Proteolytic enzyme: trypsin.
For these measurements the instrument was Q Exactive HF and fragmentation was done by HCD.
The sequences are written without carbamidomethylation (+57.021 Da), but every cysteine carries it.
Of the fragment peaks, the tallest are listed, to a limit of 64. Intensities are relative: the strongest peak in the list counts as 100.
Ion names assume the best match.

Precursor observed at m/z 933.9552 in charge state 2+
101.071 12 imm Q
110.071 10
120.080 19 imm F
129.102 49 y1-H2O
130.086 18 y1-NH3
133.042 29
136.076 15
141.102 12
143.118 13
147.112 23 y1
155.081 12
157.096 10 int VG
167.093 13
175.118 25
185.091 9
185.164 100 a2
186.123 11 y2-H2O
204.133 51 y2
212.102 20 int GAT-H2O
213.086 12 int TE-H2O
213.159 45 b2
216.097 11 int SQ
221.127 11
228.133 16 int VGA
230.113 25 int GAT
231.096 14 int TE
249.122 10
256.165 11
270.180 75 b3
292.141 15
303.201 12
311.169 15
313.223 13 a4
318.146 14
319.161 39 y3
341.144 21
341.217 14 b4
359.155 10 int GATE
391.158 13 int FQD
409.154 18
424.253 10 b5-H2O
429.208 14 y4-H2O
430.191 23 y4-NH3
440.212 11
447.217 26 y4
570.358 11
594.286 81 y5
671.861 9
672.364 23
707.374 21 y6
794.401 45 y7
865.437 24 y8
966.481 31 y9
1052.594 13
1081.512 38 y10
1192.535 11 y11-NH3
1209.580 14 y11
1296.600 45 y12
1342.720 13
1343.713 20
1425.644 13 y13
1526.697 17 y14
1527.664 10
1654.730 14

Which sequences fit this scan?
IVGATESQDTASIFQDGK, confident, 99%

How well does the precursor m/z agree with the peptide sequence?
We calculate m/z 933.9576, so the error is -2.6 ppm.

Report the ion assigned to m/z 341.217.
Peak at m/z 341.217, assigned b4: the first 4 residues (IVGA), charge 1+.

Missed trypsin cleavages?
Missed cleavages: none.

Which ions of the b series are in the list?
b2, b3 and b4.